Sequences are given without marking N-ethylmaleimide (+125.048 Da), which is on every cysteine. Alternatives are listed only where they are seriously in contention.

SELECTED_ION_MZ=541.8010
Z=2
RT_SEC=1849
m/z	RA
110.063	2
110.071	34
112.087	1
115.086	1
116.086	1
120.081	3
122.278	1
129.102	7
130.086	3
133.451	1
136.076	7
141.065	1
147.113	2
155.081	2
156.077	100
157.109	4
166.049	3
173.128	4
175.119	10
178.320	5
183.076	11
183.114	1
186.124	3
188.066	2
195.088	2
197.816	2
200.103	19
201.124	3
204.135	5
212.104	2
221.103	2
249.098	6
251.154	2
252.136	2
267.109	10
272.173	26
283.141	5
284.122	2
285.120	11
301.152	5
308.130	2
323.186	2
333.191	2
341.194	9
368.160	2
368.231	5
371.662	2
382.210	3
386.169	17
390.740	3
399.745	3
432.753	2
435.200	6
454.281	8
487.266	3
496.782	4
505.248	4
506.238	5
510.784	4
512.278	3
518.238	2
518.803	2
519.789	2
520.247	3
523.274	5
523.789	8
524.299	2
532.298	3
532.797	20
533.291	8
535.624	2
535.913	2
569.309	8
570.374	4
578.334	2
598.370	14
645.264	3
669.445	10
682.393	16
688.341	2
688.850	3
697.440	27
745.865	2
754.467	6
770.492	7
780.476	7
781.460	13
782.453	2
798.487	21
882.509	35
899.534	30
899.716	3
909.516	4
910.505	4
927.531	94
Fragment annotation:
m/z 110.071: Imm-H
m/z 112.087: Imm-R-NH3
m/z 156.077: y1
m/z 173.128: int LS-CO
m/z 183.114: int LS-H2O
m/z 201.124: int LS
m/z 267.109: y2-H2O
m/z 285.120: y2
m/z 368.160: y3-H2O
m/z 386.169: y3
m/z 390.740: b7-H2O^2+
m/z 399.745: b7^2+
m/z 532.797: precursor-H2O^2+
m/z 533.291: precursor-NH3^2+
m/z 570.374: a5
m/z 598.370: b5
m/z 669.445: a6
m/z 697.440: b6
m/z 770.492: a7
m/z 780.476: b7-H2O
m/z 781.460: b7-NH3
m/z 798.487: b7
m/z 899.534: a8
m/z 909.516: b8-H2O
m/z 910.505: b8-NH3
m/z 927.531: b8
What it could be:
#1 RQLSLVTEH: 95%
Calculated mass: 1081.5880 Da
Mass error: -0.5 ppm
Intensity explained: 58%
Cleavages seen: 4 of 8
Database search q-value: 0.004
Measured neutral mass: 1081.587 Da
Stretches of unproven order: R1-L5

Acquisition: Species in the dataset: Yarrowia lipolytica and Rhodotorula toruloides. The sample: strain: IFO0880; material: cells; method: label-free data-dependent acquisition, Orbitrap Fusion Lumos. The peptides result from digestion with trypsin. The spectra were recorded with HCD fragmentation.